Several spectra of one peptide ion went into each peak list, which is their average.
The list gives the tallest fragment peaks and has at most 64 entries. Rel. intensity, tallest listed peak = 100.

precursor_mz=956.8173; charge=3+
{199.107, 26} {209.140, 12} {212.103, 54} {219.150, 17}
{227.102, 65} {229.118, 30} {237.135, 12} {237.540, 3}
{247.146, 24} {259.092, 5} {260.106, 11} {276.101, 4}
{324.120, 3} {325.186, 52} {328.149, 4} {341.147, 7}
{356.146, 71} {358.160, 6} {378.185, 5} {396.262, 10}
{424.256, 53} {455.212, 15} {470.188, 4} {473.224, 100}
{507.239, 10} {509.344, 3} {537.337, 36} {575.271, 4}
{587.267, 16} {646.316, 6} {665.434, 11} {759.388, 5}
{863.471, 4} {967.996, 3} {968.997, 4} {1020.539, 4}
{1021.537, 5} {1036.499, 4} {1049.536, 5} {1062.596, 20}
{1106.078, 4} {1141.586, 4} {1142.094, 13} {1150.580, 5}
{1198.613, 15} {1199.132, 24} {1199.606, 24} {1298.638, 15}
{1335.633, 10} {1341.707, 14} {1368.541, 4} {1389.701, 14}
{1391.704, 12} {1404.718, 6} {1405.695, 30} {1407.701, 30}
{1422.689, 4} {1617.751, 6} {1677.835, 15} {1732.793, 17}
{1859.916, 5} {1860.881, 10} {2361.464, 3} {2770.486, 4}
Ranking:
1. PNIVIKPNAN[Deamidated]SRPTGDTTGYLANPEEV (prob. 70%)
2. PNIVIKPN[Deamidated]ANSRPTGDTTGYLANPEEV (prob. 20%)
The doubt is over which residue is modified.
Protein's organism: Escherichia coli
Assigned peaks (best match): {"473.224": "y4", "587.267": "y5", "212.103": "b2", "325.186": "b3", "424.256": "b4", "537.337": "b5", "665.434": "b6", "1062.596": "b10", "967.996": "b19^2+", "1049.536": "b20^2+", "1106.078": "b21^2+", "1141.586": "b22^2+", "1198.613": "b23^2+", "229.118": "y2-H2O", "358.160": "y3-H2O", "455.212": "y4-H2O", "396.262": "a4", "509.344": "a5", "199.107": "internal-PT", "227.102": "internal-PE", "259.092": "internal-EE", "341.147": "internal-NPE", "356.146": "internal-PEE", "470.188": "internal-NPEE", "1199.132": "b23^2+ isotope"}

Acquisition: Species sampled: Escherichia coli. Fragmented using HCD.